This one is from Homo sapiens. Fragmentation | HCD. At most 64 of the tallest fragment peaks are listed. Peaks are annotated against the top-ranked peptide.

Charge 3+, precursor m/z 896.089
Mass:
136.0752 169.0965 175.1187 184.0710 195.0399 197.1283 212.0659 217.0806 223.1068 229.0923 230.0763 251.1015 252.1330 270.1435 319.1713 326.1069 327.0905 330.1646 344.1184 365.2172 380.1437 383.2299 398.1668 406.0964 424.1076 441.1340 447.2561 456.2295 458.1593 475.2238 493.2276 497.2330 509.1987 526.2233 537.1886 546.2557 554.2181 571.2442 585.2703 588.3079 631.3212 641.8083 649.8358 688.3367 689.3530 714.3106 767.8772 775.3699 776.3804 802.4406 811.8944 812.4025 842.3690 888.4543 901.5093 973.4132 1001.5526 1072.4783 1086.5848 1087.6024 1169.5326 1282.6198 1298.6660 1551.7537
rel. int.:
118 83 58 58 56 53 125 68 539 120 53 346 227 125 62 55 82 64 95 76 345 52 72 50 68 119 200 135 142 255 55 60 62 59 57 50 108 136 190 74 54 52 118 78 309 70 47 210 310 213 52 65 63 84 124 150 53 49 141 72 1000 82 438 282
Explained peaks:
1169.53	y10
776.38	y14^2
1551.75	y14
252.13	internal PAT-H2O
585.27	y5
973.41	y8
458.16	b4
571.24	b5
456.23	y4
212.07	b2-NH3
270.14	internal PAT
229.09	b2
441.13	b4-NH3
136.08	immonium Y
554.22	b5-NH3
344.12	b3
169.10	internal AP
1282.62	y11
327.09	b3-NH3
714.31	y6
217.08	internal SE
812.40	y15^2 iso1
330.16	internal ISE
842.37	y7
319.17	y3
175.12	y1
326.11	b3-H2O
493.23	internal SEIY
230.08	internal ND
197.13	internal PV
811.89	y15^2
383.23	internal PATL
641.81	y11^2
1072.48	y9
Rank 1: NNDNISEIYAPATLPVMQEEHGSR picked at isotope +1
Probability: 90%
Calculated monoisotopic mass: 2684.2500 Da | Intensity explained: 51% | Bonds covered: 16 of 23 | From protein: NIPA-like protein 3 (NIPAL3, Q6P499) | Protein positions: 367-390 | Observed mass: 2685.245 Da (M+1 peak)